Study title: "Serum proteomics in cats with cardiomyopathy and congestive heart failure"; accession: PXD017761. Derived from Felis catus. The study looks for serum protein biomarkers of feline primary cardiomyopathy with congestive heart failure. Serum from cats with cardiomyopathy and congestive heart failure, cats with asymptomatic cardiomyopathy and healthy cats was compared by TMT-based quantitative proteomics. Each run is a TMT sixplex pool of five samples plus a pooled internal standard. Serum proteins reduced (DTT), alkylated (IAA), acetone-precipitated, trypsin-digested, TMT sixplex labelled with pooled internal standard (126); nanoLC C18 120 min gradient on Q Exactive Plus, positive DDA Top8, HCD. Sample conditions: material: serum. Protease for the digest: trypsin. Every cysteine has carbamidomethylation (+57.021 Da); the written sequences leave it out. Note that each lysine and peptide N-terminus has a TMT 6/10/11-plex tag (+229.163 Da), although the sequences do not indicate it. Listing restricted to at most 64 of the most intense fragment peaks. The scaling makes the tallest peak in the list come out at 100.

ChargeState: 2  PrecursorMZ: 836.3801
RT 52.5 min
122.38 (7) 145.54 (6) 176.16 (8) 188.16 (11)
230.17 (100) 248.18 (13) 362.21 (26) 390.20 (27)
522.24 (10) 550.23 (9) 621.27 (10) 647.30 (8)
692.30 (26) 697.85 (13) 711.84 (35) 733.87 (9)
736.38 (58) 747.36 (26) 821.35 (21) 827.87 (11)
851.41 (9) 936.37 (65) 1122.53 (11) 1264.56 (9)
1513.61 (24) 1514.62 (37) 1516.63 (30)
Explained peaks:
y4: 736.38
y5: 851.41
y8: 1122.53
b1: 390.20
b2: 550.23
b3: 621.27
b4: 692.30
b5: 821.35
b6: 936.37
b8++: 711.84
b9++: 747.36
a1: 362.21
a2: 522.24
prec-NH3++: 827.87
intact tag: 230.17
First choice: CCAAEDKEAC (0.99)
Mods: only the fixed ones
Intensity explained: 72%
Cleavages seen: 8 of 9
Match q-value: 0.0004
Protein's organism: Felis catus
Precursor neutral mass: 1670.746 Da
Order not fixed by the main ion series: K7-E8